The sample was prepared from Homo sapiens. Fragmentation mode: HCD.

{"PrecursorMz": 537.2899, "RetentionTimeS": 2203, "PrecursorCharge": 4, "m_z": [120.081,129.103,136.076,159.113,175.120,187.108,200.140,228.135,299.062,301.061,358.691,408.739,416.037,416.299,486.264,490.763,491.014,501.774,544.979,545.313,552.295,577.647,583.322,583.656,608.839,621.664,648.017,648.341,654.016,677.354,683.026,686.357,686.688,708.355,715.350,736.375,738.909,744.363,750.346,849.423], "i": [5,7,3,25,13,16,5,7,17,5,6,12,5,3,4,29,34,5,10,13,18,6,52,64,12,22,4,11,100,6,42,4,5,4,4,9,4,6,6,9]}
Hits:
#1 VSPDDRFILTADRDEKIR (confidence 99%)
Calculated mass: 2145.1178 Da
Mass error: +5.9 ppm
Cleavages seen: 12 of 17
Source protein: tRNA (guanine-N(7)-)-methyltransferase non-catalytic subunit WDR4 (WDR4, P57081)
Residues: 153-170
Precursor neutral mass: 2145.130 Da
Peak assignments:
120.081  imm F
159.113  a2
175.120  y1
187.108  b2
200.140  y3-17(2+)
408.739  y6(2+)
416.299  y3
490.763  y16(4+)
491.014  y16(4+)+i
501.774  y8(2+)
544.979  y13(3+)
545.313  y13(3+)+i
552.295  y9(2+)
583.322  y14(3+)
583.656  y14(3+)+i
608.839  y10(2+)
621.664  y15(3+)
654.016  y16(3+)
683.026  y17(3+)
738.909  y12(2+)